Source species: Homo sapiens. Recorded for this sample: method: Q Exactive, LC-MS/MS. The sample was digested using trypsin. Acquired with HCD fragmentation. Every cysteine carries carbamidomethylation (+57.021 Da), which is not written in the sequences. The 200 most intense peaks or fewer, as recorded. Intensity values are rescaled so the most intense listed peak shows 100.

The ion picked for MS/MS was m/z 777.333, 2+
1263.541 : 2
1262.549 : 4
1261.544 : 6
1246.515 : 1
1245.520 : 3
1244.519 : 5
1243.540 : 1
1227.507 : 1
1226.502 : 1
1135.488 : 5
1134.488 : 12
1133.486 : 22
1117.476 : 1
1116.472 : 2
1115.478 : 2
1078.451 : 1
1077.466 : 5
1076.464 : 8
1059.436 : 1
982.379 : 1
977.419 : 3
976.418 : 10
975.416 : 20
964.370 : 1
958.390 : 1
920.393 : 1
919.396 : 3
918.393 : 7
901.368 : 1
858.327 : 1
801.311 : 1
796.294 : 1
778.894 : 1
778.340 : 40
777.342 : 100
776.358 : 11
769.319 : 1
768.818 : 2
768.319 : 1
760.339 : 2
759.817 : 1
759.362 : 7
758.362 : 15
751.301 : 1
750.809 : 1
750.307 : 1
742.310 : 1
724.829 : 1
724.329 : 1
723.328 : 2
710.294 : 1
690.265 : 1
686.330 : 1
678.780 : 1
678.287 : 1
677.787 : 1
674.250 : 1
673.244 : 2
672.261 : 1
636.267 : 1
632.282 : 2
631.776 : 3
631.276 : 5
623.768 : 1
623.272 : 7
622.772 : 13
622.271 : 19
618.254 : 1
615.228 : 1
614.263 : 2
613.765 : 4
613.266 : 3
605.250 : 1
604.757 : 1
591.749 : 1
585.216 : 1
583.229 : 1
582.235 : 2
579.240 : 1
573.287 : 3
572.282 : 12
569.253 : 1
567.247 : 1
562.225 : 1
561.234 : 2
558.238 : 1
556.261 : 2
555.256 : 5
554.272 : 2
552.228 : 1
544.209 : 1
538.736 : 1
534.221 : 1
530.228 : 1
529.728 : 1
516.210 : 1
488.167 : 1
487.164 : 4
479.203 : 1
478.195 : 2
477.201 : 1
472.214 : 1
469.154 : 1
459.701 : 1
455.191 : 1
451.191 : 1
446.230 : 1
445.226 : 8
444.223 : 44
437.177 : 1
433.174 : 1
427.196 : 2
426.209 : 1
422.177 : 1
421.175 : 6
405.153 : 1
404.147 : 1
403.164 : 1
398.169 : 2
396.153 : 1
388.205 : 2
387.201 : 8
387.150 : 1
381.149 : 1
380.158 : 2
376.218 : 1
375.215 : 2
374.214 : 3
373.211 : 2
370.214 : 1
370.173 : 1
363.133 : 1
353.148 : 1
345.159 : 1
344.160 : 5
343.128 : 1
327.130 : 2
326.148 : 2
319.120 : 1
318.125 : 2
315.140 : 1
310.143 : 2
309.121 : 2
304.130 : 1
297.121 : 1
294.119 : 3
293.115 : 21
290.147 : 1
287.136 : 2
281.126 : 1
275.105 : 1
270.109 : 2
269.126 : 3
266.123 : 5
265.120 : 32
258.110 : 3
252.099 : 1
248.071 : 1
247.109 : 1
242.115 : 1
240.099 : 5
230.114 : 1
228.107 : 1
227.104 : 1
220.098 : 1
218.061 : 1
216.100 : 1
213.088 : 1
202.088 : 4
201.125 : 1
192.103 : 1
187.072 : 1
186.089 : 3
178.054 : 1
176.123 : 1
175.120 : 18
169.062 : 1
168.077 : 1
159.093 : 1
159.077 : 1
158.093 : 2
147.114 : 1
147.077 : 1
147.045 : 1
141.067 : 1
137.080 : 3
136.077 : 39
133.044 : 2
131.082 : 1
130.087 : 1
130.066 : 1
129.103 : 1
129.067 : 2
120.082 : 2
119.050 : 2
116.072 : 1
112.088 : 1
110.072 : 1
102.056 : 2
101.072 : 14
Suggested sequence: YEQGTGCWQGPN[+0.9840]R
Estimated probability: 0.99
Elemental formula: C65H92N20O23S; Calculated monoisotopic mass: 1552.6365 Da; Source protein: Glucosidase 2 subunit beta (PRKCSH, P14314); Protein positions: 465-477; Organism: Homo sapiens; Precursor neutral mass: 1552.651 Da; Stretches of unproven order: Y1-E2
Assigned peaks:
175.120	y1
290.147	y2
387.201	y3
444.223	y4
572.282	y5
758.362	y6
918.393	y7
459.701	y7(2+)
975.416	y8
1076.464	y9
538.736	y9(2+)
1133.486	y10
567.247	y10(2+)
1261.544	y11
631.276	y11(2+)
293.115	b2
421.175	b3
478.195	b4
579.240	b5
636.267	b6
796.294	b7
982.379	b8
158.093	y1-17
370.173	y3-17
426.209	y4-18
427.196	y4-17
555.256	y5-17
901.368	y7-17
451.191	y7-17(2+)
958.390	y8-17
1059.436	y9-17
529.728	y9-18(2+)
1115.478	y10-18
558.238	y10-18(2+)
1243.540	y11-18
1244.519	y11-17
622.271	y11-18(2+)
275.105	b2-18
403.164	b3-18
404.147	b3-17
561.234	b5-18
618.254	b6-18
964.370	b8-18
265.120	a2
768.319	parent-18(2+)
768.818	parent-17(2+)
131.082	GT-28 internal
141.067	GT-18 internal
159.077	GT internal
186.089	QG internal
213.088	PN[+0.9840] internal
216.100	GTG internal
218.061	GC internal
230.114	EQ-28 internal
240.099	EQ-18 internal
258.110	EQ internal
269.126	QGT-18 internal
270.109	GPN[+0.9840] internal
287.136	QGT internal
344.160	QGTG internal
398.169	QGPN[+0.9840] internal
101.072	immonium Q
102.056	immonium E
112.088	immonium R-17
133.044	immonium C(cam)
136.077	immonium Y
159.093	immonium W
137.080	immonium Y M+1
176.123	y1 M+1
266.123	a2 M+1
294.119	b2 M+1
345.159	QGTG internal M+1
388.205	y3 M+1
422.177	b3 M+1
445.226	y4 M+1
446.230	y4 M+2
530.228	y9-18(2+) M+1
556.261	y5-17 M+1
573.287	y5 M+1
622.772	y11-18(2+) M+1
623.272	y11-18(2+) M+2
623.768	y11-18(2+) M+3
631.776	y11(2+) M+1
632.282	y11(2+) M+2
759.362	y6 M+1
769.319	parent-17(2+) M+1
919.396	y7 M+1
920.393	y7 M+2
976.418	y8 M+1
977.419	y8 M+2
1077.466	y9 M+1
1116.472	y10-18 M+1
1117.476	y10-18 M+2
1134.488	y10 M+1
1135.488	y10 M+2
1245.520	y11-17 M+1
1246.515	y11-17 M+2
1262.549	y11 M+1